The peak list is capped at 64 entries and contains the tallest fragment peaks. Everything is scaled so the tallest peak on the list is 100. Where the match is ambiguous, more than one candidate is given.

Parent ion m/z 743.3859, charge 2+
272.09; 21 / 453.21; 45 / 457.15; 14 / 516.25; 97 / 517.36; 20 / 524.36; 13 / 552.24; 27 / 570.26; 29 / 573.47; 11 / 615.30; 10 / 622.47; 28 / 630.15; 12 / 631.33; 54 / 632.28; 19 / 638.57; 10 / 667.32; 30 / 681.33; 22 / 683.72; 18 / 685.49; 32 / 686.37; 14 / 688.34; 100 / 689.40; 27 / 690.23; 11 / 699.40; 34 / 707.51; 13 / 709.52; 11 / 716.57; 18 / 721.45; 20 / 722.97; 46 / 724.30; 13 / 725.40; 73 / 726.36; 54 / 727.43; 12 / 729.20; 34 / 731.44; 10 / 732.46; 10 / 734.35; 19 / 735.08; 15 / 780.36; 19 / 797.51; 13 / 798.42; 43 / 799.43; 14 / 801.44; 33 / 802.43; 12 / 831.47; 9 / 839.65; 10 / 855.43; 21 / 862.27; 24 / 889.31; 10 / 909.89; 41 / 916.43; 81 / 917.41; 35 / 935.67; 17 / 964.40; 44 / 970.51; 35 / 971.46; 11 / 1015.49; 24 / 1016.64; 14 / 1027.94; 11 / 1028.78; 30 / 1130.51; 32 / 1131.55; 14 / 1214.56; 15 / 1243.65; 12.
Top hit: ELLDVDLGDPFPR [secure]
Elemental formula: C67H104N16O22
Theoretical neutral mass: 1484.7511 Da
Precursor mass error: +4.1 ppm
Share of listed intensity explained: 58%
Cleavages seen: 9 of 12
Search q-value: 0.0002
Protein: Aspartate--tRNA(Asp/Asn) ligase (aspS, A0A1E7YMU7)
Peak assignments:
| m/z | ion |
|---|---|
| 272.09 | y2 |
| 516.25 | y4 |
| 631.33 | y5 |
| 688.34 | y6 |
| 801.44 | y7 |
| 916.43 | y8 |
| 1015.49 | y9 |
| 1130.51 | y10 |
| 1243.65 | y11 |
| 622.47 | y11(2+) |
| 570.26 | b5 |
| 685.49 | b6 |
| 798.42 | b7 |
| 855.43 | b8 |
| 970.51 | b9 |
| 1214.56 | b11 |
| 453.21 | b4-H2O |
| 552.24 | b5-H2O |
| 667.32 | b6-H2O |
| 780.36 | b7-H2O |
| 734.35 | prec-H2O(2+) |
| 517.36 | y4 M+1 |
| 632.28 | y5 M+1 |
| 686.37 | b6 M+1 |
| 689.40 | y6 M+1 |
| 799.43 | b7 M+1 |
| 802.43 | y7 M+1 |
| 917.41 | y8 M+1 |
| 971.46 | b9 M+1 |
| 1016.64 | y9 M+1 |
| 1131.55 | y10 M+1 |

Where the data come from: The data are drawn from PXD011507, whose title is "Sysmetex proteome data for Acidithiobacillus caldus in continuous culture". Source species: Acidithiobacillus caldus. Conditions of this sample: strain: DSM 8584; genome: GCF_000175575.2; setting: axenic continuous culture, 38 °C; medium: Mackintosh basal salt medium with 5 mM potassium tetrathionate, pH 2.0. Protease: trypsin. MS instrument: LTQ Orbitrap Elite | fragmentation: CID. MS2 resolution: low (0.5 m/z tolerance).